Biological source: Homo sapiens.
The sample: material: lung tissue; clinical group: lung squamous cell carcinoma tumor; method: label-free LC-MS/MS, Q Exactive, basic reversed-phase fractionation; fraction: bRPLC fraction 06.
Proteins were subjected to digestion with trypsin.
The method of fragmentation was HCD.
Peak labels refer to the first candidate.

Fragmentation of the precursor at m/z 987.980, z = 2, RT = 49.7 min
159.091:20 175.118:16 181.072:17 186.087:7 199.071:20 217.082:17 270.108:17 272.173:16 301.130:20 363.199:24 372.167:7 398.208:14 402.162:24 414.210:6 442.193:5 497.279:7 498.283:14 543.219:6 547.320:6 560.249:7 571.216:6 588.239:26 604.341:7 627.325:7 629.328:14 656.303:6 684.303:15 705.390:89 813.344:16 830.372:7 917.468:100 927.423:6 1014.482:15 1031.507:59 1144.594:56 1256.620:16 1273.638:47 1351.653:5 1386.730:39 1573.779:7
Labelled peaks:
y1 +R: 175.12
y3 +ST: 363.20
y5 +AI: 547.32
y6 +G: 604.34
y7 +T: 705.39
y9 +PD: 917.47
y10 +N: 1031.51
y11 +I: 1144.59
y12 +E: 1273.64
y13 +L: 1386.73
b2 +DT: 217.08
b4 +AN: 402.16
b5 +W: 588.24
b7 +LE: 830.37
y10-NH3: 1014.48
y12-NH3: 1256.62
b2-H2O: 199.07
b3-H2O: 270.11
b5-NH3: 571.22
b6-NH3: 684.30
b7-NH3: 813.34
a5: 560.25
int(AN): 186.09
int(NW): 301.13
int(ANW): 372.17
int(PDTGA): 442.19
Imm-W: 159.09
Sequence: DTANWLEINPDTGAISTR picked at isotope +1 - fairly high, 90%
Formula: C84H132N24O31
Intensity explained: 85%
Bond coverage: 12 of 17
Organism: Homo sapiens